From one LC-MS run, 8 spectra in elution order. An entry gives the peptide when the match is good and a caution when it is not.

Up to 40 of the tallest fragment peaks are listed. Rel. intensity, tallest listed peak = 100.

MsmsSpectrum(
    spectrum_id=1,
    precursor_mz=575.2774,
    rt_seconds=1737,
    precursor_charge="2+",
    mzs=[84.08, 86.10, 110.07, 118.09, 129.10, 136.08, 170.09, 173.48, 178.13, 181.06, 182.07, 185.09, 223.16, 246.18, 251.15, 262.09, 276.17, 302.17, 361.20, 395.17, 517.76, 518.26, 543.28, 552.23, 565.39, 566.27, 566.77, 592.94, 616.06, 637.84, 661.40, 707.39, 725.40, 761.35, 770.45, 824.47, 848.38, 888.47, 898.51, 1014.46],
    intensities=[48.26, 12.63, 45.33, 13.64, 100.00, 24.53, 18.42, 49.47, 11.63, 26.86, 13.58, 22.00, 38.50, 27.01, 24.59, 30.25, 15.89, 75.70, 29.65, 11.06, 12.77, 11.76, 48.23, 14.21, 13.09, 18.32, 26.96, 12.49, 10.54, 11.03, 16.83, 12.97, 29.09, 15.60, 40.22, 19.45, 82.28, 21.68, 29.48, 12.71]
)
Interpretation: KM[Oxidation]IENESPSV (prob. 90%)
Monoisotopic mass: 1148.5383 Da | From protein: SET-binding protein (SETBP1, Q9Y6X0) | Location: 469-478 | Protein's organism: Homo sapiens | Precursor neutral mass: 1148.540 Da | Order taken from the database: K1-E6, P8-S9
Assigned peaks: 84.08 = Imm-K-NH3, 86.10 = Imm-L/I, 118.09 = y1, 302.17 = y3, 543.28 = precursor-CH4SO++, 566.27 = precursor-H2O++, 761.35 = b6, 848.38 = b7, 1014.46 = b9-H2O

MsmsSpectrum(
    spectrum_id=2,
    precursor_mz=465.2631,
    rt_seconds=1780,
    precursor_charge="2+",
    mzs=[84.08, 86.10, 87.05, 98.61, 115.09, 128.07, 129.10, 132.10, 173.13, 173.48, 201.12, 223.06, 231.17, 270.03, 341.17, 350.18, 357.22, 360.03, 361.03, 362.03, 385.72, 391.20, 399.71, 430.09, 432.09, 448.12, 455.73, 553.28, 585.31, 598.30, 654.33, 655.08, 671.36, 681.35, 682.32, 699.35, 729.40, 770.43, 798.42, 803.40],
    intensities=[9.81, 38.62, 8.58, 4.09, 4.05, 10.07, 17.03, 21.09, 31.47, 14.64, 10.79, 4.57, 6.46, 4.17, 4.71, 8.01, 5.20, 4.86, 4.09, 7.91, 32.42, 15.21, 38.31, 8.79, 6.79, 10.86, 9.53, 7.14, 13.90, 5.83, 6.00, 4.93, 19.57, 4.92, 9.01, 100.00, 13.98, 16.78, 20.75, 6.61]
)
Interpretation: TVRNGGNVL (prob. 90%)
Monoisotopic mass: 928.5090 Da | From protein: Integrator complex subunit 9 (INTS9, Q9NV88) | Location: 288-296 | Protein's organism: Homo sapiens | Precursor neutral mass: 928.512 Da | Order taken from the database: T1-V2, N4-G6
Assigned peaks: 86.10 = Imm-L/I, 87.05 = Imm-N, 132.10 = y1, 173.13 = a2, 201.12 = b2, 231.17 = y2, 341.17 = b7-H2O++, 350.18 = b7++, 357.22 = b3, 391.20 = b8-NH3++, 399.71 = b8++, 585.31 = b6, 671.36 = a7, 682.32 = b7-NH3, 699.35 = b7, 729.40 = y7, 770.43 = a8, 798.42 = b8

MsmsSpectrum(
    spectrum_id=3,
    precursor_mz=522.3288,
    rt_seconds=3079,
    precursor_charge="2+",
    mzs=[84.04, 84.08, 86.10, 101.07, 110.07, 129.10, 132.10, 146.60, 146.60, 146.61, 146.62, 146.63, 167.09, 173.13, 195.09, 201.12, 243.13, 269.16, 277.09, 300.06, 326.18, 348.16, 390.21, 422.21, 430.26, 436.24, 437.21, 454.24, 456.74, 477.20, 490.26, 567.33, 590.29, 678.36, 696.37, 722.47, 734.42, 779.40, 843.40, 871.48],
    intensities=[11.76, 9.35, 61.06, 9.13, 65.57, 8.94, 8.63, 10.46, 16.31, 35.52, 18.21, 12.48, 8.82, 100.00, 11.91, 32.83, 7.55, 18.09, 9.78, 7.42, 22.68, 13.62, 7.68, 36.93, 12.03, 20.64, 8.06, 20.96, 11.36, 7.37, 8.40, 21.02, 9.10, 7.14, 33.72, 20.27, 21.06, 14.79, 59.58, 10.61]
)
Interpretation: unidentified
Precursor neutral mass: 1042.643 Da
Several fragments fit a peptide of similar m/z: SLM[Oxidation]ELQGHI/2 at m/z 522.26, with 132.10 = y1, 201.12 = b2, 269.16 = y2, 326.18 = y3, 348.16 = b3, 454.24 = y4, 477.20 = b4, 567.33 = y5, 590.29 = b5, 696.37 = y6, 843.40 = y7

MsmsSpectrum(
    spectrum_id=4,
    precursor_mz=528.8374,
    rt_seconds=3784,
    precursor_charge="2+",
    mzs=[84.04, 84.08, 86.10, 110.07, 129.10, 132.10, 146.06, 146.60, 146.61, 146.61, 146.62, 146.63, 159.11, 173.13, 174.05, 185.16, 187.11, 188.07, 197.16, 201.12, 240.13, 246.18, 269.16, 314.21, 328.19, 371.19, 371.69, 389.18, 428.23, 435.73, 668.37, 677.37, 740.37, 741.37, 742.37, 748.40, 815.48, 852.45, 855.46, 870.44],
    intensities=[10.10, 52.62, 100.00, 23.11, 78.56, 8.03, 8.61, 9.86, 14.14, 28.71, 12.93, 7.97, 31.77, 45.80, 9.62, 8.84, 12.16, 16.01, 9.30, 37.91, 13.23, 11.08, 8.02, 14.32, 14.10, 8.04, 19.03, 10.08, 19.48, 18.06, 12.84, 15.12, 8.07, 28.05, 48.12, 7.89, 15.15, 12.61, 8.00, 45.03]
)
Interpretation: no confident match
Precursor neutral mass: 1055.660 Da

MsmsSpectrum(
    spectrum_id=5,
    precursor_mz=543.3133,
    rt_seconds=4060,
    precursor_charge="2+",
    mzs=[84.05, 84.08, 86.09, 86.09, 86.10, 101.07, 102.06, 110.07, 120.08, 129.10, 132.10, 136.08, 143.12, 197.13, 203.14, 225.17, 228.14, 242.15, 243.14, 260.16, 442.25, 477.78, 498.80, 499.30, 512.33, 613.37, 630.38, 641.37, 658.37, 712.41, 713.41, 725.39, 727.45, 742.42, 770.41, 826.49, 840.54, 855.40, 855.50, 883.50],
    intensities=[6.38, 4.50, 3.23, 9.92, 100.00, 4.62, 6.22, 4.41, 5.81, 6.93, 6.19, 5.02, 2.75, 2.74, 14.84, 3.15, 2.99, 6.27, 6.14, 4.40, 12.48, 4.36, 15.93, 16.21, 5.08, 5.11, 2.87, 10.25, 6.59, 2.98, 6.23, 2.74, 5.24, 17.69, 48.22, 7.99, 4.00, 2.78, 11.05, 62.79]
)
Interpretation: RLLEEEIIA (prob. 90%)
Monoisotopic mass: 1084.6128 Da | From protein: Septin-10 (SEPTIN10, Q9P0V9) | Location: 411-419 | Protein's organism: Homo sapiens | Precursor neutral mass: 1084.612 Da | Order taken from the database: R1-E4
Assigned peaks: 84.05 = Imm-E-H2O, 86.10 = Imm-L/I, 102.06 = Imm-E, 203.14 = y2, 243.14 = internal-LE, 442.25 = b7++, 498.80 = b8++, 499.30 = b8++ isotope, 512.33 = b4, 613.37 = a5, 641.37 = b5, 742.42 = a6, 770.41 = b6, 855.50 = a7, 883.50 = b7

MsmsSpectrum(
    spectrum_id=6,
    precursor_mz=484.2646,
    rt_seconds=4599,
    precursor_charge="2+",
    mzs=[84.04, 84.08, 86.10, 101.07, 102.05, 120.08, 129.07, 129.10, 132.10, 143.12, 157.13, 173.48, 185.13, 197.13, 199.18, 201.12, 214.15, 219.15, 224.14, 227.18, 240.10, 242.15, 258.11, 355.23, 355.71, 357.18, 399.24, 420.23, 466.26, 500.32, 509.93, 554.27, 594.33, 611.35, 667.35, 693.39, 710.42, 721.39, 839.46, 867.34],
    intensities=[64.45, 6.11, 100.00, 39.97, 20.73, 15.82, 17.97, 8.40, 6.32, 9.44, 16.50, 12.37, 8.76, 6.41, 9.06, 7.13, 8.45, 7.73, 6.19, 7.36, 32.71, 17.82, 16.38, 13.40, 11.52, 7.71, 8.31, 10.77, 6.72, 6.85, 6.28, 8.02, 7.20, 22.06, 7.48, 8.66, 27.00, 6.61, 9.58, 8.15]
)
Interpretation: no confident match
Precursor neutral mass: 966.515 Da

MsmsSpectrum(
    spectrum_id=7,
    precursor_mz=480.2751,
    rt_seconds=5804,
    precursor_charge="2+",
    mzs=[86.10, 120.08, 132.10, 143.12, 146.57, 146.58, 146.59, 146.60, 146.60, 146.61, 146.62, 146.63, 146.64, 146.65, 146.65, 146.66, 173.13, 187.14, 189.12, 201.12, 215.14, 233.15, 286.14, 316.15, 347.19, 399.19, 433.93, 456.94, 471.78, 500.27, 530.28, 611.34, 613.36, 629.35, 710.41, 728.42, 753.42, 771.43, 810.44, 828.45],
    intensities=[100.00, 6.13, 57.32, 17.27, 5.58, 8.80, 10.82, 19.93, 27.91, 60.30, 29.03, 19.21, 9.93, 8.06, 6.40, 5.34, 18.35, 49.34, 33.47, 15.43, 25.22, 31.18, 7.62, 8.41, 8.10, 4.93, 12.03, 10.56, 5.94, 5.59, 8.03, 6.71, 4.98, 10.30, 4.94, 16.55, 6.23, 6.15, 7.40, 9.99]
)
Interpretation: TLIGDISAGL (prob. 85%)
Monoisotopic mass: 958.5335 Da | From protein: Protocadherin-16 (DCHS1, Q96JQ0) | Location: 59-68 | Protein's organism: Homo sapiens | Precursor neutral mass: 958.536 Da | Order taken from the database: T1-L2, I3-D5, S7-A8
Assigned peaks: 86.10 = Imm-L/I, 132.10 = y1, 173.13 = internal-IS-CO, 187.14 = a2, 189.12 = y2, 201.12 = internal-IS, 215.14 = b2, 286.14 = internal-IGD, 316.15 = internal-DIS, 347.19 = y4, 500.27 = b5, 613.36 = b6, 753.42 = b8-H2O, 771.43 = b8, 810.44 = b9-H2O, 828.45 = b9

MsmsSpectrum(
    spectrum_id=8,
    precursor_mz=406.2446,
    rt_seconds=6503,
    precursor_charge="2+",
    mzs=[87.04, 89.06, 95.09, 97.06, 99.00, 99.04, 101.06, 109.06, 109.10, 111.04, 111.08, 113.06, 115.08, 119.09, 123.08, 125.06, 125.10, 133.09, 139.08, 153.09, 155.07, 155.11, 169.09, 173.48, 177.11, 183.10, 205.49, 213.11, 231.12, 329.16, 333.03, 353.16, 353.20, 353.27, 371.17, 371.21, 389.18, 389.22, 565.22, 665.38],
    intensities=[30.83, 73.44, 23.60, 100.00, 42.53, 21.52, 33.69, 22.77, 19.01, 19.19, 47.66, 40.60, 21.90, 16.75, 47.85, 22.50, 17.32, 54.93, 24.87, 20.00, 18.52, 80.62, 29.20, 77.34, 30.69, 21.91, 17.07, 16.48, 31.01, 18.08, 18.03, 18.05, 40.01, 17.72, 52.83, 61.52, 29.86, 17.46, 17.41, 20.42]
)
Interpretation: unknown
Precursor neutral mass: 810.475 Da

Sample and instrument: Taxonomy: Homo sapiens. Sample details: run type: fraction series; strain: SK-N-MC expressing HLA-A*02:01; material: cells; health: Ewing sarcoma; treatment: interferon gamma; dose: 100 IU/mL; time: 24 h; extract: HLA class I peptides (bb7.2 immunoprecipitation); fraction: 2. Data were acquired on peptides that had not been treated with a protease. These are HCD spectra acquired on Orbitrap Fusion.